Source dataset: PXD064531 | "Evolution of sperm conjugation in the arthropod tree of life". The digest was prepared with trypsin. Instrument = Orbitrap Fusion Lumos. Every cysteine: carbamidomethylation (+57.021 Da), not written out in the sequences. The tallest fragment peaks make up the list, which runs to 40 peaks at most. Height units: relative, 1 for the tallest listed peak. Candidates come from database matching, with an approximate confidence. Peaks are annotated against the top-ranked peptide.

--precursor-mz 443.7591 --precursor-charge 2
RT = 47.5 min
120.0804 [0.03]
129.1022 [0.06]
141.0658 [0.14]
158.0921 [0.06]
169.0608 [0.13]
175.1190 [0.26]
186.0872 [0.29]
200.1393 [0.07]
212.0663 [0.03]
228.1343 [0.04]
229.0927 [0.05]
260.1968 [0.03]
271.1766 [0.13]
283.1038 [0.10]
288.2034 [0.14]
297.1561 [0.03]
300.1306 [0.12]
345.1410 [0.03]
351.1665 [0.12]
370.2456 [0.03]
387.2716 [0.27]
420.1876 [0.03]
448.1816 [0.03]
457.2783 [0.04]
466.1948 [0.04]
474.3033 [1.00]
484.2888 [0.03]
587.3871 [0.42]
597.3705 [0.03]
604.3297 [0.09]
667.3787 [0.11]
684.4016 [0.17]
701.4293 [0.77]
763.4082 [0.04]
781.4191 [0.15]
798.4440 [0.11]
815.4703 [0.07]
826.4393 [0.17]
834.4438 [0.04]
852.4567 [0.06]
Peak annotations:
175.12	y1 +R
288.20	y2 +I
387.27	y3 +V
474.30	y4 +S
587.39	y5 +L
701.43	y6 +N
815.47	y7 +N
186.09	b2 +AN
300.13	b3 +N
271.18	y2-NH3
370.25	y3-NH3
457.28	y4-NH3
684.40	y6-NH3
798.44	y7-NH3
169.06	b2-NH3
283.10	b3-NH3
158.09	a2
200.14	int. NL-CO
228.13	int. NL
229.09	int. NN
Best candidate: ANNLSVIR [0.99]
Molecular formula: C37H67N13O12
Matched intensity: 77%
Bond coverage: 7 of 7
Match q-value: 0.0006
From protein: AAA+ ATPase domain-containing protein (g.36594, A0A1B6F584)
Location: 1952-1959
Neutral mass: 885.504 Da